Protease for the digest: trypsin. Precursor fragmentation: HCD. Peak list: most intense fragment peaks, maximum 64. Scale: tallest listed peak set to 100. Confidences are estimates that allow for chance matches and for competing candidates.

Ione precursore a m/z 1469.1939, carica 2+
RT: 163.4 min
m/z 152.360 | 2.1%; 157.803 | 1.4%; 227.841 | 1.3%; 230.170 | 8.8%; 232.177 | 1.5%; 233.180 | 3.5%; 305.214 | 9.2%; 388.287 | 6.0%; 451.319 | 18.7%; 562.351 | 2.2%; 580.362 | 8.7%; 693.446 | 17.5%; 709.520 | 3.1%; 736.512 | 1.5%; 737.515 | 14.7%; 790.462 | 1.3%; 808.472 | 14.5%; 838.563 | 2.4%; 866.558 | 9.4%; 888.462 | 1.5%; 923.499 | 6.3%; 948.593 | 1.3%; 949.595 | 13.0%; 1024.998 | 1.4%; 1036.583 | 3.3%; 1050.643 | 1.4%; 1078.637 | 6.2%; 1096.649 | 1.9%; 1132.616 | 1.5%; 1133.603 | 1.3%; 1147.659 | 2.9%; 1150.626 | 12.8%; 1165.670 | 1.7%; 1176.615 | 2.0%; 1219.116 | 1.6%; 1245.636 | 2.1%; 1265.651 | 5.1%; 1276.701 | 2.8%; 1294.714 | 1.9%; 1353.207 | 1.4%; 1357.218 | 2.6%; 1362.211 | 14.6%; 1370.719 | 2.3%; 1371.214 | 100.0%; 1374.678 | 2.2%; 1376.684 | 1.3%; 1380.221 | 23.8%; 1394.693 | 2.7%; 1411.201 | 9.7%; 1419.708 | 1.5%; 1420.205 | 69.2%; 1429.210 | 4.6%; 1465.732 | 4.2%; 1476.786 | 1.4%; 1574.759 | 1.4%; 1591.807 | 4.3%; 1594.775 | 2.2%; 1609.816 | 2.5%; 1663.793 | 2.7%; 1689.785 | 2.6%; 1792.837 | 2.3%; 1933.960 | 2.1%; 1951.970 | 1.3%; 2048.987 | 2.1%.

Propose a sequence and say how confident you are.
[TMTpro]-K[TMTpro]ET[Phospho]ES[Phospho]EAEDNLDDLEK[TMTpro], very strong, 99%

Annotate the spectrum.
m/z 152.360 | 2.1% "unassigned"; 157.803 | 1.4% "unassigned"; 227.841 | 1.3% "unassigned"; 230.170 | 8.8% "unassigned"; 232.177 | 1.5% "unassigned"; 233.180 | 3.5% "unassigned"; 305.214 | 9.2% "cleaved tag"; 388.287 | 6.0% "unassigned"; 451.319 | 18.7% "y1"; 562.351 | 2.2% "y2-H2O"; 580.362 | 8.7% "y2"; 693.446 | 17.5% "y3"; 709.520 | 3.1% "a1"; 736.512 | 1.5% "unassigned"; 737.515 | 14.7% "b1"; 790.462 | 1.3% "y4-H2O"; 808.472 | 14.5% "y4"; 838.563 | 2.4% "a2"; 866.558 | 9.4% "b2"; 888.462 | 1.5% "unassigned"; 923.499 | 6.3% "y5"; 948.593 | 1.3% "unassigned"; 949.595 | 13.0% "b3-H3PO4"; 1024.998 | 1.4% "unassigned"; 1036.583 | 3.3% "y6"; 1050.643 | 1.4% "unassigned"; 1078.637 | 6.2% "b4-H3PO4"; 1096.649 | 1.9% "unassigned"; 1132.616 | 1.5% "y7-H2O"; 1133.603 | 1.3% "y7-NH3"; 1147.659 | 2.9% "unassigned"; 1150.626 | 12.8% "y7"; 1165.670 | 1.7% "unassigned"; 1176.615 | 2.0% "b4"; 1219.116 | 1.6% "unassigned"; 1245.636 | 2.1% "b5-H3PO4"; 1265.651 | 5.1% "y8"; 1276.701 | 2.8% "unassigned"; 1294.714 | 1.9% "unassigned"; 1353.207 | 1.4% "unassigned"; 1357.218 | 2.6% "unassigned"; 1362.211 | 14.6% "unassigned"; 1370.719 | 2.3% "unassigned"; 1371.214 | 100.0% "unassigned"; 1374.678 | 2.2% "b6-H3PO4"; 1376.684 | 1.3% "y9-H2O"; 1380.221 | 23.8% "unassigned"; 1394.693 | 2.7% "y9"; 1411.201 | 9.7% "unassigned"; 1419.708 | 1.5% "unassigned"; 1420.205 | 69.2% "precursor-H3PO4 2+"; 1429.210 | 4.6% "unassigned"; 1465.732 | 4.2% "y10"; 1476.786 | 1.4% "unassigned"; 1574.759 | 1.4% "b8-H3PO4"; 1591.807 | 4.3% "unassigned"; 1594.775 | 2.2% "y11"; 1609.816 | 2.5% "unassigned"; 1663.793 | 2.7% "y12-H3PO4"; 1689.785 | 2.6% "b9-H3PO4"; 1792.837 | 2.3% "y13-H3PO4"; 1933.960 | 2.1% "unassigned"; 1951.970 | 1.3% "unassigned"; 2048.987 | 2.1% "unassigned".

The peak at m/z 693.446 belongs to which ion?
That's y3 at m/z 693.446, in other words the last 3 residues (LEK), charge 1+.

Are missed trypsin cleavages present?
Missed sites: 1, after K1.

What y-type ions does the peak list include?
y1, y2, y3, y4, y5, y6, y7, y8, y9, y10 and y11.